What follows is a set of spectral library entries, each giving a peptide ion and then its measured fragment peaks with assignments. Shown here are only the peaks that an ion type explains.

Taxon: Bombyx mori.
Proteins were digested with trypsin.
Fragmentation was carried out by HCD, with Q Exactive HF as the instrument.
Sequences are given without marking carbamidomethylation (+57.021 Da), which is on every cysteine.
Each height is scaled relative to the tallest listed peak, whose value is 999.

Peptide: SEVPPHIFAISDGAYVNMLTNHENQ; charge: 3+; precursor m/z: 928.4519
120.0811, 303 <imm. F>; 130.0502, 121 <y1-NH3+>; 136.0760, 999 <imm. Y>; 147.0768, 195 <y1+>; 189.0875, 91 <a2+>; 217.0827, 311 <b2+>; 316.1507, 88 <b3+>; 527.2214, 132 <y4+>; 641.2653, 135 <y5+>; 675.8409, 101 <b13++>
711.3608, 163 <b14++>; 742.3124, 321 <y6+>; 792.8909, 209 <b15++>; 838.3723, 88 <y7-NH3+>; 842.4266, 141 <b16++>; 855.3981, 282 <y7+>; 899.4481, 106 <b17++>; 964.9680, 162 <b18++>; 978.5085, 219 <b9+>; 986.4379, 149 <y8+>
1083.4541, 168 <y9-NH3+>; 1091.5962, 179 <b10+>; 1100.4799, 434 <y9+>; 1199.5515, 201 <y10+>; 1262.0996, 96 <b23++>; 1319.1284, 134 <b24++>; 1362.6161, 96 <y11+>; 1421.7100, 377 <b14+>; 1584.7744, 106 <b15+>
Assignment confidence: very high